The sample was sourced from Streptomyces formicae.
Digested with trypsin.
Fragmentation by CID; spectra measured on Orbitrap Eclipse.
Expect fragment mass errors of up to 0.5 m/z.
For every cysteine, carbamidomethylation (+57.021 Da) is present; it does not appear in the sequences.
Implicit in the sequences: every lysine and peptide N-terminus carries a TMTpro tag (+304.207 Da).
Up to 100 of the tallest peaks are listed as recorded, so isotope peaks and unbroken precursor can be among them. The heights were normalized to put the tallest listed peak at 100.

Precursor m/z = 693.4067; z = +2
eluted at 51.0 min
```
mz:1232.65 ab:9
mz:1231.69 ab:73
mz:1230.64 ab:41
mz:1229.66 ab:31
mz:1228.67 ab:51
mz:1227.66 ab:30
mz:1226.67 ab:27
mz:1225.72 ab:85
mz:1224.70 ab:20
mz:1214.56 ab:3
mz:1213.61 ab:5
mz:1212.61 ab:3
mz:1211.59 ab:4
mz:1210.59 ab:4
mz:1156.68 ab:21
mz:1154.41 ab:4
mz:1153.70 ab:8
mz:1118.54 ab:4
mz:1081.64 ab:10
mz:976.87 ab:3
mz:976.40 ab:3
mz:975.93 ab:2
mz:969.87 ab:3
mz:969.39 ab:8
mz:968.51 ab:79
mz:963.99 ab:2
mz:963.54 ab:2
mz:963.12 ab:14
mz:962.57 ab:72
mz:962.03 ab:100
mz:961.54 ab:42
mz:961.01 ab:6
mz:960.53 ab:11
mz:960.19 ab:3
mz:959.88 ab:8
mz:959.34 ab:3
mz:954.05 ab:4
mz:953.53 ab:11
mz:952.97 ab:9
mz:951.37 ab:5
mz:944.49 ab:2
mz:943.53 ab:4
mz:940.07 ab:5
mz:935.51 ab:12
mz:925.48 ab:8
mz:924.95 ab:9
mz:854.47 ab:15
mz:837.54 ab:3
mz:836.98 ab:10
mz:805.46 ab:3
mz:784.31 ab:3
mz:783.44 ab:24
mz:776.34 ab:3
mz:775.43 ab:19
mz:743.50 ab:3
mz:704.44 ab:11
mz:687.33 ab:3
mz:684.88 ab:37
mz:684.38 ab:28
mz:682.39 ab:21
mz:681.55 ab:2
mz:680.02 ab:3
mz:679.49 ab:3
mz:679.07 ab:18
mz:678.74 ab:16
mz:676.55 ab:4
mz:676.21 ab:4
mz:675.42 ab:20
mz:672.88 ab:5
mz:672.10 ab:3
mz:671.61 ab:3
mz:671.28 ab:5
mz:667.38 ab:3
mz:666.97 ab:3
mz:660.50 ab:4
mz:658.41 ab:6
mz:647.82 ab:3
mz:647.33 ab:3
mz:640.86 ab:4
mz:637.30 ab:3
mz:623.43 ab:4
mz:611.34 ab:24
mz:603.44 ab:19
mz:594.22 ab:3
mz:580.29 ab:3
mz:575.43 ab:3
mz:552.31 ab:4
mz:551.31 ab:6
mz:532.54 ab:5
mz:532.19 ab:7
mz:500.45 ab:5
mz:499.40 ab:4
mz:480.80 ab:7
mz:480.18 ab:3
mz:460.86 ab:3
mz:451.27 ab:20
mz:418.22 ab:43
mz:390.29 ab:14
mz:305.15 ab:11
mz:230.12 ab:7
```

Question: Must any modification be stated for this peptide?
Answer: The answer is no.

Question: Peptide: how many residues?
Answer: It contains 7 residues.

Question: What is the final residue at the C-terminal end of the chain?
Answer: Lysine, written K.

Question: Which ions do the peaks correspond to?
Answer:
390.29 → a(1)
418.22 → b(1)
451.27 → y(1)
575.43 → a(3)
603.44 → b(3)
611.34 → y(2)
682.39 → y(3)
684.88 → precursor-18^2
687.33 → b(4)-17
704.44 → b(4)
775.43 → b(5)
776.34 → b(5) 13C
783.44 → y(4)
784.31 → y(4) 13C
854.47 → y(5)
935.51 → b(6)
968.51 → y(6)
969.39 → y(6) 13C

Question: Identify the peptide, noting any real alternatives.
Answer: INATACK
Assignment confidence: near certain, 99%
Competing matches: nothing close

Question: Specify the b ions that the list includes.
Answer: b1, b3, b4, b5 and b6.

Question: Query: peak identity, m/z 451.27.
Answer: m/z 451.27 = y(1); the last residue (K), charge 1+.

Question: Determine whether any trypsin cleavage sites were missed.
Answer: None were missed.